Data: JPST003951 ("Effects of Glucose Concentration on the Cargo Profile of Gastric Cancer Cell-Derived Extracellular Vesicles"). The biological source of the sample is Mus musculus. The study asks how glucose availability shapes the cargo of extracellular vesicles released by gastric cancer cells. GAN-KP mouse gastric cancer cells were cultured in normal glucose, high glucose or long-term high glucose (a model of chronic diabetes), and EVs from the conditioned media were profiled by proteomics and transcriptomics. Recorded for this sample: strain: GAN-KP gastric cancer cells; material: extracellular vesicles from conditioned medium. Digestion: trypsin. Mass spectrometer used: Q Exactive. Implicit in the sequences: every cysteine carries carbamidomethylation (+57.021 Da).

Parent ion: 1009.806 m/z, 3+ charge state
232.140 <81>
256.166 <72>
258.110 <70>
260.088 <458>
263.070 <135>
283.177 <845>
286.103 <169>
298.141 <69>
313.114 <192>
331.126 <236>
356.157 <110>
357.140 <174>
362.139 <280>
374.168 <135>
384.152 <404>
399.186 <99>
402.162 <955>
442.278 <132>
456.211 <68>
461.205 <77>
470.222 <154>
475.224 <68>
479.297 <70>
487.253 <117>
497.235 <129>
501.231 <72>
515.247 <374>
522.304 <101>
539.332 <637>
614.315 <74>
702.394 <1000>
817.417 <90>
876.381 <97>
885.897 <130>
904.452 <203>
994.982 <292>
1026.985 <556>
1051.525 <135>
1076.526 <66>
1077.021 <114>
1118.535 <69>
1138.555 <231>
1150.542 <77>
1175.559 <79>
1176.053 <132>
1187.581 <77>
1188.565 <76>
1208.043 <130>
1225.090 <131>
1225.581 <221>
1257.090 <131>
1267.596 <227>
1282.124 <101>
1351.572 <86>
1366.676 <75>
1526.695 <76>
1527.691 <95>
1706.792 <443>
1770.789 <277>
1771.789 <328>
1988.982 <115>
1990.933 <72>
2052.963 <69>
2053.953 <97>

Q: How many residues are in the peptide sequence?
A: Number of residues: 28.

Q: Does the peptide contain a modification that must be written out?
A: Yes. Modification(s): oxidation on M9 and oxidation on M15.

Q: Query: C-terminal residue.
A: Residue: arginine (R).

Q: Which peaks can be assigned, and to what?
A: 232.140 y2+ | 442.278 y4+ | 539.332 y5+ | 702.394 y6+ | 817.417 y7+ | 904.452 y8+ | 1051.525 y9+ | 1138.555 y10+ | 1267.596 y11+ | 1366.676 y12+ | 1526.695 y13+ | 1770.789 y15+ | 885.897 y15++ | 2052.963 y18+ | 1026.985 y18++ | 1076.526 y19++ | 1257.090 y22++ | 260.088 b3+ | 331.126 b4+ | 402.162 b5+ | 515.247 b6+ | 614.315 b7+ | 876.381 b9+ | 522.304 y5-NH3+ | 1706.792 y15-CH4SO+ | 994.982 y18-CH4SO++ | 1225.090 y22-CH4SO++ | 313.114 b4-H2O+ | 384.152 b5-H2O+ | 497.235 b6-H2O+ | 374.168 a5+ | 487.253 a6+ | 256.166 internal-AAI | 258.110 internal-DAA | 263.070 internal-DM[+15.9949] | 283.177 internal-PGK | 362.139 internal-VDM[+15.9949] | 461.205 internal-VDM[+15.9949]V | 475.224 internal-IVDM[+15.9949] | 1077.021 y19++ isotope | 1527.691 y13+ isotope | 1771.789 y15+ isotope | 2053.953 y18+ isotope

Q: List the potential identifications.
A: SGDAAIVDM[+15.9949]VPGKPM[+15.9949]CVESFSDYPPLGR
Confidence: high
Next best: -

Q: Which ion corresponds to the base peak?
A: m/z 702.394, ion y6+, the last 6 residues (YPPLGR), charge 1+.

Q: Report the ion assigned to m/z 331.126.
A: m/z 331.126 is labelled b4+, which refers to the first 4 residues (SGDA), charge 1+.

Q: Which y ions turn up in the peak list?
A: y2, y4, y5, y6, y7, y8, y9, y10, y11, y12, y13, y15, y18, y19 and y22.

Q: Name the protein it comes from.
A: Elongation factor 1-alpha 1 (Eef1a1, P10126), residues 396 to 423.